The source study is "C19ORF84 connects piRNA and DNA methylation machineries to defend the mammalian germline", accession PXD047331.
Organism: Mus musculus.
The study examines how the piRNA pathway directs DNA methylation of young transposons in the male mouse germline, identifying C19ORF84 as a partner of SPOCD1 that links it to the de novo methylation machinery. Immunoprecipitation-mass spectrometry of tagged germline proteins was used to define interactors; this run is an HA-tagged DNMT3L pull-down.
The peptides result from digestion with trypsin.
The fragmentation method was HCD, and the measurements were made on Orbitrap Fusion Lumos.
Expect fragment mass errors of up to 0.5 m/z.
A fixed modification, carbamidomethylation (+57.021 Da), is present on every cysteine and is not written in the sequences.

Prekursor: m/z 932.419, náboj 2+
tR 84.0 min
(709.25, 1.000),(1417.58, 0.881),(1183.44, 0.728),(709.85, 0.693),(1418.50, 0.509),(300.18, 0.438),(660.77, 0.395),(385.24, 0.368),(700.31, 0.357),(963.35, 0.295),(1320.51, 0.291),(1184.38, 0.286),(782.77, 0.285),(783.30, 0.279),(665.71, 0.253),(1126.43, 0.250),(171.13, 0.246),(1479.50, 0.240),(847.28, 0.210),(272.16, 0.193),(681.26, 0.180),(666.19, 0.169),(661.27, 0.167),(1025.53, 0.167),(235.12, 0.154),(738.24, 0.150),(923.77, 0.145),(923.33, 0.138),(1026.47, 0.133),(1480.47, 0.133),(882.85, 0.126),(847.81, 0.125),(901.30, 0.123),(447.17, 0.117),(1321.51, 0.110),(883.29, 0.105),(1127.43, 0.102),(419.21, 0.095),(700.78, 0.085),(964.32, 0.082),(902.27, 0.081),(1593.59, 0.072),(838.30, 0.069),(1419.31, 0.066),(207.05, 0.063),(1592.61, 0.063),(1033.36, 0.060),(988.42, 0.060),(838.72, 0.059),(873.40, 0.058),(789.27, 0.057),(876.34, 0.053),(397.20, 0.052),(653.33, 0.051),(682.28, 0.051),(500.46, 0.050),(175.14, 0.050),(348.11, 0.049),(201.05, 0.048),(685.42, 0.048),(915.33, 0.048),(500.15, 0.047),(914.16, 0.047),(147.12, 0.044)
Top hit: VAEFPHGYSSCEDIPR
Match probability: 99%
Monoisotopic mass: 1862.8257 Da
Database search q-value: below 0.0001
Measured neutral mass: 1862.823 Da
Residues the ladder does not order: C11-E12
Fragment matches: y1 (175.14), y3 (385.24), y4 (500.15), y6 (789.27), y7 (876.34), y8 (963.35), y9 (1126.43), y10 (1183.44), y11 (1320.51), y11++ (660.77), y12 (1417.58), y12++ (709.25), y13++ (782.77), y14++ (847.28), y15++ (882.85), b2 (171.13), b3 (300.18), b4 (447.17), b6 (681.26), b7 (738.24), b8 (901.30), b9 (988.42), b13 (1479.50), b14 (1592.61), y12-H2O++ (700.31), y14-H2O++ (838.30), a4 (419.21), a6 (653.33), a8 (873.40), y2 or a3 (272.16), prec-H2O++ (923.33), b6 isotope (682.28), b8 isotope (902.27), y8 isotope (964.32), y9 isotope (1127.43), y10 isotope (1184.38), y11 isotope (1321.51), y12 isotope (1418.50), b13 isotope (1480.47), b14 isotope (1593.59)